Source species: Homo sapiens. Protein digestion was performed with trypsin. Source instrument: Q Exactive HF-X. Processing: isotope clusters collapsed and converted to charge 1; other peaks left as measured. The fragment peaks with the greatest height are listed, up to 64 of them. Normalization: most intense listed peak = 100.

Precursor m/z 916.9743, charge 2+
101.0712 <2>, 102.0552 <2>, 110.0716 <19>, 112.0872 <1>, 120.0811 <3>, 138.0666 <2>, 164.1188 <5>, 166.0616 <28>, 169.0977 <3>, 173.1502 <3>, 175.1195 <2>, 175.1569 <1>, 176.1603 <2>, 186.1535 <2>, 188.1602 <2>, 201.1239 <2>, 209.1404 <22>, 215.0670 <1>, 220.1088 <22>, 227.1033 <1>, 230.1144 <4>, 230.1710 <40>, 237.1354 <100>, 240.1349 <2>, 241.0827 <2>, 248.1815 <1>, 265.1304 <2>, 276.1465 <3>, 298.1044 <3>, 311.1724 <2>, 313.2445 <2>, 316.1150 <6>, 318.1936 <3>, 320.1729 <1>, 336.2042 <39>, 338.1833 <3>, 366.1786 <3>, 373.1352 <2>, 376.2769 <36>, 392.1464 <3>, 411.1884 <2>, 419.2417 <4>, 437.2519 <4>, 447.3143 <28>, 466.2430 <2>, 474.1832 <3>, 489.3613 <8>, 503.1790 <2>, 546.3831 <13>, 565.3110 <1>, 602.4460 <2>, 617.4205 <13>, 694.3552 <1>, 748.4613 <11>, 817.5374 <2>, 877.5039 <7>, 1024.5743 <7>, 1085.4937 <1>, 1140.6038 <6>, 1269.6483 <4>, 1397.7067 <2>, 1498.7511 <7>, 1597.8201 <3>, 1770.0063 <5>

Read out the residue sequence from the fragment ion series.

In neutral form, the 2+ precursor at m/z 916.9743 has a mass of 1831.934 Da.

Starting from water plus a proton (19.018), the y series reads from the C-terminus:
y1 376.2769: +357.2591 = K(+229.16)
y2 447.3143: +71.0374 = A
y3 546.3831: +99.0688 = V
y4 617.4205: +71.0374 = A
y5 748.4613: +131.0408 = M
y6 877.5039: +129.0426 = E
y7 1024.5743: +147.0704 = F
Step from the final y ion to the whole peptide (MH+): 808.37 = an open gap

b ions: N-terminus first, starting mass one proton (1.007):
b2 237.1354: +236.1281 = perhaps H + V (order unknown)
b3 336.2042: +99.0688 = V
b4 437.2519: +101.0477 = T
b5 565.3110: +128.0591 = Q
b6 694.3552: +129.0442 = E
b ion 1085.4937: +391.1385 = an open gap

b 694.3552 plus y 1024.5743 differs from the neutral mass plus two protons by 115.02 = D

What the steps support is [gap 236.1281]VTQEDFEMAVAK(tmt); they leave the rest open.

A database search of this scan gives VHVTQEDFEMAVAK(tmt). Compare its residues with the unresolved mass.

236.1281 = VH (calculated 236.127)
Calculated mass 1831.934 Da; observed 1831.934 Da.

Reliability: 0.99
Peak annotations: b2 = 237.1354, tag ion = 230.1710, b3 = 336.2042, y1 = 376.2769, y2 = 447.3143, a2 = 209.1404, imm H = 110.0716, y3 = 546.3831, y4 = 617.4205, y5 = 748.4613, y7 = 1024.5743, y6 = 877.5039, int(TQ) = 230.1144, b4-H2O = 419.2417, b4 = 437.2519, b3-H2O = 318.1936, int(TQED) = 474.1832, int(HVT) = 338.1833, imm F = 120.0811, int(EDF) = 392.1464, int(QED) = 373.1352, imm Q = 101.0712, imm E = 102.0552, int(HVTQ) = 466.2430, int(VT) = 201.1239, b5 = 565.3110, b9 = 1085.4937, int(HVT-H2O) = 320.1729, b6 = 694.3552